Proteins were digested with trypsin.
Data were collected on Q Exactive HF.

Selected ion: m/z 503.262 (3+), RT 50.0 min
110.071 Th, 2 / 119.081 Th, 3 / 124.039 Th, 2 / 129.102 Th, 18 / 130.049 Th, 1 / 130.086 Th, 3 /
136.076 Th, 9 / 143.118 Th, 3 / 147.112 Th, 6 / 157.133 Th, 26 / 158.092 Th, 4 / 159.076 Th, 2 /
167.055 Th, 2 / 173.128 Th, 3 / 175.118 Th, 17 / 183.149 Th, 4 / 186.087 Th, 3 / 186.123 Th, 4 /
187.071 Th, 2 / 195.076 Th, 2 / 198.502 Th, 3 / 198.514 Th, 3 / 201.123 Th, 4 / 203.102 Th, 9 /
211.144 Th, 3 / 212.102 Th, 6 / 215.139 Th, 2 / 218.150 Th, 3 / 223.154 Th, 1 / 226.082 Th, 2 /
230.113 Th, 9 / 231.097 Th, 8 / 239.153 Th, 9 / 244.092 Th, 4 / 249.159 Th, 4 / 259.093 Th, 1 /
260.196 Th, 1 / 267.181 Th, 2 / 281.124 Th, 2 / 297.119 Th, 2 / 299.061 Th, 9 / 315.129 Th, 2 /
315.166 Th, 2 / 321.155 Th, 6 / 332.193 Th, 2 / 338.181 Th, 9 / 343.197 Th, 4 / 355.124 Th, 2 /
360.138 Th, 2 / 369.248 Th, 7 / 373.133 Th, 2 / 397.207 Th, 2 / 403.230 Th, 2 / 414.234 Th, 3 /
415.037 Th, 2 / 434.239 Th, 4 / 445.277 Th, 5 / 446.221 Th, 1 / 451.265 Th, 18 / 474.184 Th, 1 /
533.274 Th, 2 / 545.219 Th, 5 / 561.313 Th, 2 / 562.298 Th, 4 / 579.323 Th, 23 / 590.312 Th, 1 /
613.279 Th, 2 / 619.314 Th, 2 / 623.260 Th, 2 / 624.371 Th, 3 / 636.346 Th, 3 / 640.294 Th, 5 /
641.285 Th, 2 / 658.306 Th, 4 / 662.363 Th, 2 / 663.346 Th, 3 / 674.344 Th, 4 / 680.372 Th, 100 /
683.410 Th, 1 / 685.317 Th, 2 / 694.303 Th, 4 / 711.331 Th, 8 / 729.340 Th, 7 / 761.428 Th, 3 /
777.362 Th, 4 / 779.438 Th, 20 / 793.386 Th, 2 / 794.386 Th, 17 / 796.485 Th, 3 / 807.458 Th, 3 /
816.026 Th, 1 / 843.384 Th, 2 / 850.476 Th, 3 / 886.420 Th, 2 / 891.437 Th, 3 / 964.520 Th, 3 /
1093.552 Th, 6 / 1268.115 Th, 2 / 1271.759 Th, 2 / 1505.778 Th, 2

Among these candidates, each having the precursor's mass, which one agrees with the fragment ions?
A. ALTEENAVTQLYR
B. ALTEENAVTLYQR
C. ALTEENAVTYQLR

The answer is ALTEENAVTQLYR, option A. The matched b and y ions number 11 for A, 9 for B and 9 for C.

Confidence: almost certain, 99%
Fragment ions:
680.372: y5
157.133: a2
579.323: y4
779.438: y6
451.265: y3
175.118: y1
338.181: y2
230.113: internal-TQ
136.076: imm(Y)
203.102: internal-TE-CO
231.097: internal-TE
711.331: b7-H2O
729.340: b7
321.155: y2-NH3
1093.552: y9
212.102: internal-TQ-H2O
640.294: b6-H2O
562.298: y4-NH3
658.306: b6
343.197: internal-TQL
201.123: internal-VT
434.239: y3-NH3
158.092: y1-NH3
244.092: internal-EN
186.087: internal-NA
964.520: y8
173.128: internal-VT-CO
850.476: y7
761.428: y6-H2O
663.346: y5-NH3
373.133: internal-EEN
561.313: y4-H2O
226.082: internal-EN-H2O
215.139: internal-LT
355.124: internal-EEN-H2O
397.207: b4-H2O
297.119: internal-ENA-H2O
662.363: y5-H2O
315.129: internal-ENA
360.138: internal-TEE
259.093: internal-EE
474.184: internal-TEEN
Probable second peptide in the scan: GKVEPLKLDGLGENDLNAK (4+, m/z 503.28): y1 147.112, b2 186.123, y2 218.150, y3 332.193, b4 414.234, y4 445.277, b6 624.371, y6 674.344